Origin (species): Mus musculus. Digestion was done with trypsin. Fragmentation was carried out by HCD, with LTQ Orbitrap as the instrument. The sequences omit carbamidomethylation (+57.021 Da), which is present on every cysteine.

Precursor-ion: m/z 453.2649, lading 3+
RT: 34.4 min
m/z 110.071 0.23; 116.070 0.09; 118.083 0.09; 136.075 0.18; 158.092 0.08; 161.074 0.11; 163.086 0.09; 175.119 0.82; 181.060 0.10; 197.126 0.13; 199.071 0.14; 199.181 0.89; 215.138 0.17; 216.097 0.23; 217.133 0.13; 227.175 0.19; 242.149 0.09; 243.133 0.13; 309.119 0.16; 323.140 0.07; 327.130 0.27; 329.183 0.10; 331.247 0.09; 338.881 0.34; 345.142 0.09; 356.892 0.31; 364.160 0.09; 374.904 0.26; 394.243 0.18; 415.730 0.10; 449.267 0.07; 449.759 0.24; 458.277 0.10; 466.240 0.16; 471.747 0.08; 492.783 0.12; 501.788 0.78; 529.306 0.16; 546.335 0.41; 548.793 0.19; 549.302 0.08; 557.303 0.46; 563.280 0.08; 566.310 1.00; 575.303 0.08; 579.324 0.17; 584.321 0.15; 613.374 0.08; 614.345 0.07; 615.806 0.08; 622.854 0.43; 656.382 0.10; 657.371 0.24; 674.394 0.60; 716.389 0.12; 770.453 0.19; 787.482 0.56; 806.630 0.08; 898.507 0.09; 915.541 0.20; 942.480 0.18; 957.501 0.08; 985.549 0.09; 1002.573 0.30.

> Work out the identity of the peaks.
158.09: y1-NH3
175.12: y1
199.18: a2
215.14: LE-CO internal
216.10: SQ internal
227.18: b2
242.15: QL internal
243.13: LE internal
327.13: ESQ-H2O internal
329.18: y5-NH3++
331.25: y2
345.14: ESQ internal
394.24: y6++
449.27: y7-H2O++
449.76: y7-NH3++
458.28: y7++
492.78: y8-H2O++
501.79: y8++
529.31: y4-NH3
546.34: y4
557.30: y9-H2O++
566.31: y9++
614.35: y10-NH3++
622.85: y10++
656.38: y5-H2O
657.37: y5-NH3
674.39: y5
770.45: y6-NH3
787.48: y6
898.51: y7-NH3
915.54: y7
985.55: y8-NH3
1002.57: y8

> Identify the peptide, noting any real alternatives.
LLESQLQSQK(me2)R
Confidence: 90%

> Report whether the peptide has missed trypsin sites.
Zero missed sites.

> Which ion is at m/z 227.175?
The peak at m/z 227.175 is assigned to b2, which represents the first 2 residues (LL), charge 1+.

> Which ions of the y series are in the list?
y1, y2, y4, y5, y6, y7, y8, y9 and y10.

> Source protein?
Unconventional myosin-Va (Myo5a, Q99104), residues 1321 to 1331.